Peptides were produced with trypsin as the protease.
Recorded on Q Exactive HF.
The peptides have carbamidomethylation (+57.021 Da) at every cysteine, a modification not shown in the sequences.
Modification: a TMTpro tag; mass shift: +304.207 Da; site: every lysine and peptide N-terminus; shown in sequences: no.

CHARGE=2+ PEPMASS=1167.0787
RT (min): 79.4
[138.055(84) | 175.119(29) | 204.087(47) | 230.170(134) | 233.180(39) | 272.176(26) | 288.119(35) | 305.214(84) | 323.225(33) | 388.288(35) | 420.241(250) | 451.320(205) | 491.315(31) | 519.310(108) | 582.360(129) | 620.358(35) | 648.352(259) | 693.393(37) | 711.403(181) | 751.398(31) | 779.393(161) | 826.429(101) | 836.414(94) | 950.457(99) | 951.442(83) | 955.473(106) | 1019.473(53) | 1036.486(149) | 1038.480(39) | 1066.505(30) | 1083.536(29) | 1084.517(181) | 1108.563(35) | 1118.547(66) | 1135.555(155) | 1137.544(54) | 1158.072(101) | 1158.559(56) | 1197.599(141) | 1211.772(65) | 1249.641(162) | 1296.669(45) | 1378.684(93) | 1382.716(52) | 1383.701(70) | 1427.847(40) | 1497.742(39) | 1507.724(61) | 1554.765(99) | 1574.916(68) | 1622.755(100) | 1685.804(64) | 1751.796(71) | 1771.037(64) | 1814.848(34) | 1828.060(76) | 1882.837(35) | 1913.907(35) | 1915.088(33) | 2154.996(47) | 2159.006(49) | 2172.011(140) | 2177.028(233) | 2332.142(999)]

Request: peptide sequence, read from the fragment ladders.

Taking the precursor at m/z 1167.0787 with its charge of 2+, we get a neutral mass of 2332.143 Da.

y-ion ladder, read starting at the C-terminus, from H2O plus a proton (19.018):
y1 451.320: +432.302 = K(+304.21)
y2 582.360: +131.040 = M
y3 711.403: +129.043 = E
y4 826.429: +115.026 = possibly D
y5 955.473: +129.044 = E
y6 1084.517: +129.044 = E
y7 1197.599: +113.082 = L/I
y8 1296.669: +99.070 = V
y9 1383.701: +87.032 = S
y10 1497.742: +114.041 = N
y11 1554.765: +57.023 = G
y12 1685.804: +131.039 = M
y13 1814.848: +129.044 = E
y14 1913.907: +99.059 = V
Gap from the last y ion to MH+: 419.24 = D with the terminal +304.21

b series (read from the N-terminus; start 1.007, a proton):
b1 420.241: +419.234 = D with the terminal +304.21
b2 519.310: +99.069 = V
b3 648.352: +129.042 = E
b4 779.393: +131.041 = M
b5 836.414: +57.021 = G
b6 950.457: +114.043 = N
b 1249.641: +299.184 = an unread stretch
b 1378.684: +129.043 = E
b 1507.724: +129.040 = E
b 1622.755: +115.031 = possibly D
b 1751.796: +129.041 = E
b 1882.837: +131.041 = M
Delta mass, final b ion to full peptide (MH+ minus water): 432.30 = K(+304.21)

Partial sequence: DVEMGNSVLEE[gap 115.031]EMK. I and L are not distinguished.

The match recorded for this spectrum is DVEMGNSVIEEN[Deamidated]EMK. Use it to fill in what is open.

115.031 = N[Deamidated] (calculated 115.027)
The whole peptide comes to 2332.142 Da, against 2332.143 measured.

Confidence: 99%
Annotated peaks: 305.214 is tag ion, 420.241 is b1+, 451.320 is y1+, 491.315 is a2+, 519.310 is b2+, 582.360 is y2+, 620.358 is a3+, 648.352 is b3+, 693.393 is y3-H2O+, 711.403 is y3+, 751.398 is a4+, 779.393 is b4+, 826.429 is y4+, 836.414 is b5+, 950.457 is b6+, 955.473 is y5+, 1019.473 is b7-H2O+, 1066.505 is y6-H2O+, 1084.517 is y6+, 1118.547 is b8-H2O+, 1158.072 is parent-H2O++, 1158.559 is parent-NH3++, 1197.599 is y7+, 1249.641 is b9+, 1296.669 is y8+, 1378.684 is b10+, 1383.701 is y9+, 1497.742 is y10+, 1507.724 is b11+, 1554.765 is y11+, 1622.755 is b12+, 1685.804 is y12+, 1751.796 is b13+, 1814.848 is y13+, 1882.837 is b14+, 1913.907 is y14+